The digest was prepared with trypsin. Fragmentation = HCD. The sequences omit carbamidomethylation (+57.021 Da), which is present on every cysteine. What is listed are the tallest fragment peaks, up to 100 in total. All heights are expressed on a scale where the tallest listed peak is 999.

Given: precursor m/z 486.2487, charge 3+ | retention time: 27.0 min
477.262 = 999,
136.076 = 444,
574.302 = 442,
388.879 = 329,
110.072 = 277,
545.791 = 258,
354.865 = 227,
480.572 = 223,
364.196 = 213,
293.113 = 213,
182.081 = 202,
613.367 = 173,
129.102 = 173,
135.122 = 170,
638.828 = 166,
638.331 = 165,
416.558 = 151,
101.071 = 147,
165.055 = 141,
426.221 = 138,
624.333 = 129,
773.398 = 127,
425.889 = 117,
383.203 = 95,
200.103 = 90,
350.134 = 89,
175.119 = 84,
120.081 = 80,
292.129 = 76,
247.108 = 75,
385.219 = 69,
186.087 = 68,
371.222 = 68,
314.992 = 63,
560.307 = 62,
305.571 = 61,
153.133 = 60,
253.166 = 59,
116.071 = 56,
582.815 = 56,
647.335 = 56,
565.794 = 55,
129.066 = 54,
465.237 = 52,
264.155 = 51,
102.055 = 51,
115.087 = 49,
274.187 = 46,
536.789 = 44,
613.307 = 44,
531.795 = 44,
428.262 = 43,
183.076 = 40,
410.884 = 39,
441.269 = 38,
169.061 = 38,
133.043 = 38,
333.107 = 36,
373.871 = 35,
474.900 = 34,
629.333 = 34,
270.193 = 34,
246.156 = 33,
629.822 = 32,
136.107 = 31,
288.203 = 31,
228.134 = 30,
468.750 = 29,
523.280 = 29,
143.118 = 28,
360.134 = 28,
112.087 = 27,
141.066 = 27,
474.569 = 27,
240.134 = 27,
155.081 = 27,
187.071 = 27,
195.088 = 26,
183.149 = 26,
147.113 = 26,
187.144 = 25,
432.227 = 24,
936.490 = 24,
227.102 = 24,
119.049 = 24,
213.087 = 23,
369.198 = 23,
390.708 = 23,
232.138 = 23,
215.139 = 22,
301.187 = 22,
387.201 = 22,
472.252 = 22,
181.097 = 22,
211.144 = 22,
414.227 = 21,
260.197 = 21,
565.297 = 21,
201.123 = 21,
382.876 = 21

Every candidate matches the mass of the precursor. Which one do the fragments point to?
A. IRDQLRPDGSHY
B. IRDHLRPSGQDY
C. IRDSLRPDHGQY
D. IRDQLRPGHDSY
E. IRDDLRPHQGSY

Final answer: C, IRDSLRPDHGQY. Matched ions (b and y): 4 for A, 4 for B, 9 for C, 4 for D and 4 for E.

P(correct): 99%
Peaks accounted for: {"y1 +Y": 182.081, "b2 +IR": 270.193, "b3 +D": 385.219, "b4 +S": 472.252, "b6^2 +LR": 371.222, "b8^2 +PD": 477.262, "b9^2 +H": 545.791, "b10^2 +G": 574.302, "b11^2 +Q": 638.331, "y2-H2O": 292.129, "y2-NH3": 293.113, "y3-NH3": 350.134, "b2-NH3": 253.166, "b8-NH3": 936.490, "b8-NH3^2": 468.750, "b9-H2O^2": 536.789, "b10-H2O^2": 565.297, "b10-NH3^2": 565.794, "b11-NH3^2": 629.822, "parent-NH3^3": 480.572, "int(GQ)": 186.087, "int(HG)": 195.088, "int(SL)": 201.123, "int(PD)": 213.087, "immonium Q": 101.071, "immonium H": 110.072, "immonium R-NH3": 112.087, "immonium Y": 136.076, "b11^2+i": 638.828}